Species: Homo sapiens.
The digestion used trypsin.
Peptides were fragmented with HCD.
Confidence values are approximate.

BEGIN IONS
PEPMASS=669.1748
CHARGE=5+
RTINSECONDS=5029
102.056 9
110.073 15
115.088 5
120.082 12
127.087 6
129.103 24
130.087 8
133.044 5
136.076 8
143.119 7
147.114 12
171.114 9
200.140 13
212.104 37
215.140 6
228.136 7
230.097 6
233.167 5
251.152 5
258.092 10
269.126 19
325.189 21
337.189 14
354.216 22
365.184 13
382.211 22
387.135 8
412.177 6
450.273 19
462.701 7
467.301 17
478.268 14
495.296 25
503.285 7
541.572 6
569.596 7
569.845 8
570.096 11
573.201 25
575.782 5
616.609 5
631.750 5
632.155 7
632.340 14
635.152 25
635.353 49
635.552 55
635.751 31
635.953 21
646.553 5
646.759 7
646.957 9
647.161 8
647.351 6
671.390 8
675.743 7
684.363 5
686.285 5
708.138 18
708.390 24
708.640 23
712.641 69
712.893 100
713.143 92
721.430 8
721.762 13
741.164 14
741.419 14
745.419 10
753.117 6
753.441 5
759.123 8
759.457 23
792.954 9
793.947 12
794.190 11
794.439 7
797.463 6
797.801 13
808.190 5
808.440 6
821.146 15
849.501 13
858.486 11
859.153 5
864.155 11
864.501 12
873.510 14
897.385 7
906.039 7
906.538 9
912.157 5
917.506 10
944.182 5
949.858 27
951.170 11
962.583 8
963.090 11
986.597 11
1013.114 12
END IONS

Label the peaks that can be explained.
147.11 (y1 +K); 503.29 (y4 +NLE); 745.42 (y6 +LE); 873.51 (y7 +K); 986.60 (y8 +I); 671.39 (y11++ +NQI); 792.95 (y13++ +DK); 849.50 (y14++ +L); 906.04 (y15++ +I); 962.58 (y16++ +L); 1013.11 (y17++ +T); 675.74 (y17+++); 721.43 (y18+++ +H); 759.12 (y19+++ +I); 797.46 (y20+++ +D); 821.15 (y21+++ +A); 864.16 (y22+++ +E); 917.51 (y23+++ +C[Carbamidomethyl]); 949.86 (y24+++ +P); 635.15 (y27^5 +PNL); 646.55 (y28^5 +G); 171.11 (b2 +LG); 382.21 (b4 +PN); 495.30 (b5 +L); 129.10 (y1-H2O); 130.09 (y1-NH3); 365.18 (b4-NH3); 478.27 (b5-NH3); 143.12 (a2); 354.22 (a4); 467.30 (a5); 269.13 (internal-GPN); 325.19 (internal-PNL); 387.14 (internal-PC[Carbamidomethyl]E); 573.20 (internal-PC[Carbamidomethyl]EAD); 686.29 (internal-PC[Carbamidomethyl]EADI); 102.06 (Imm-E); 110.07 (Imm-H); 133.04 (Imm-C(cam)); 635.35 (y27^5 M+1); 635.55 (y27^5 M+2); 635.75 (y27^5 M+3); 646.76 (y28^5 M+1); 646.96 (y28^5 M+2); 647.16 (y28^5 M+3); 721.76 (y18+++ M+1); 797.80 (y20+++ M+1); 906.54 (y15++ M+1); 963.09 (y16++ M+1)

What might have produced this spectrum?
#1 LGPNLPC[Carbamidomethyl]EADIHTLILDKNQIIKLENLEK (prob. 0.99)